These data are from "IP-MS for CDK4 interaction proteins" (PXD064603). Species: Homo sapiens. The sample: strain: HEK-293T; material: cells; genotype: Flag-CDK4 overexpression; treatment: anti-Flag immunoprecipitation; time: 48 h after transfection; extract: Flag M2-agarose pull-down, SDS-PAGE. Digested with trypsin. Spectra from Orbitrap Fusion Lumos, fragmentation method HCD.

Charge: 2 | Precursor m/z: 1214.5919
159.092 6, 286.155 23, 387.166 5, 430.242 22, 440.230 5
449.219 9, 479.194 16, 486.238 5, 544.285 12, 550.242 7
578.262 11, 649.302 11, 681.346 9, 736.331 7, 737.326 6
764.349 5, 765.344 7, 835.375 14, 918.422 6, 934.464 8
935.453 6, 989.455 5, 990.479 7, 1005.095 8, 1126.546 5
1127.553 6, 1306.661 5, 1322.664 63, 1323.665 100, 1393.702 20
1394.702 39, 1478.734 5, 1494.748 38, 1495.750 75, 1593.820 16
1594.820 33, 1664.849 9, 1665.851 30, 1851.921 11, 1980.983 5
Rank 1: VWYEWAVTAPVC(+71.04)SAIHNPTGR
Reliability: moderate, 70%
Assigned peaks:
1323.665	y12+ isotope
1322.664	y12+
1494.748	y14+
286.155	b2+
430.242	y4+
1393.702	y13+
1593.820	y15+
479.194	int WYE
835.375	b6+
544.285	y5+
578.262	b4+
681.346	y6+
1664.849	y16+
449.219	b3+
159.092	immonium W
1127.553	b20++
764.349	b5+
1126.546	y10+
387.166	int EWA
486.238	int EWAV